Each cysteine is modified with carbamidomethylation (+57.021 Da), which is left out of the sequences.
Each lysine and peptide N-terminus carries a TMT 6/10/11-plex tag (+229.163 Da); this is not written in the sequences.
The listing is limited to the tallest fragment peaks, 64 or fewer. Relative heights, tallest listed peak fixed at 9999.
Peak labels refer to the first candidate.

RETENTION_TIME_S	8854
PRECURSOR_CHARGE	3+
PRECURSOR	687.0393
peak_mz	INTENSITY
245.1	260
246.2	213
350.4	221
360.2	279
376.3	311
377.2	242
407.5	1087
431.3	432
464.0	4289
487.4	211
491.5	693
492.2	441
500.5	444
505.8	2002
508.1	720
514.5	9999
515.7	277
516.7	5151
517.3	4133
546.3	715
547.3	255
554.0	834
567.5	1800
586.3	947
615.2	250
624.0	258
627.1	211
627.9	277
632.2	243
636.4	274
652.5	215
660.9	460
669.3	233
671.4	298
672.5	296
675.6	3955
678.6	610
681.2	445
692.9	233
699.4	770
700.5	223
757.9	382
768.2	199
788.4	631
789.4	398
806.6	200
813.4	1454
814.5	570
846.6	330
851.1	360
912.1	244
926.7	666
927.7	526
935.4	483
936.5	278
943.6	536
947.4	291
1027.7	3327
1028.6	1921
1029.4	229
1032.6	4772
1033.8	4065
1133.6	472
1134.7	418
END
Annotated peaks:
360.2 y3
431.3 y4
546.3 y5
675.6 y6
788.4 y7
935.4 y8
1032.6 y9
516.7 y9++
1133.6 y10
567.5 y10++
624.0 y11++
586.3 b3
699.4 b4
813.4 b5
407.5 b5++
926.7 b6
464.0 b6++
1027.7 b7
514.5 b7++
636.4 b9++
554.0 b8-H2O++
547.3 y5 iso1
700.5 b4 iso1
789.4 y7 iso1
814.5 b5 iso1
936.5 y8 iso1
1028.6 b7 iso1
1134.7 y10 iso1
Best hit: DLQINLTPFLEDANAR
Conf.: very strong
Modified residues: only the fixed ones; Molecular formula: C88[13C]4H148N23[15N]O29; Monoisotopic mass: 2058.0949 Da; Precursor error: +0.6 ppm; Matched intensity: 69%; Bonds covered: 11 of 15; Protein: Serine/arginine repetitive matrix protein 1 (PAPYR_3492, A0ABQ8UNQ5); Position in protein: 45-60; Taxon: Paratrimastix pyriformis; Observed mass: 2058.096 Da; Order not fixed by the main ion series: D1-Q3, N14-R16

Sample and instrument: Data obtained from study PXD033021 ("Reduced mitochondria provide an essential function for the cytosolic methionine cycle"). Biological source: Paratrimastix pyriformis. Recorded for this sample: material: cells; tmt channels: differential centrifugation subcellular fractions (LOPIT). Digestion of the proteins employed trypsin. Fragmentation by CID; spectra measured on Orbitrap Fusion. Fragment masses are of low resolution, good to about 0.5 m/z.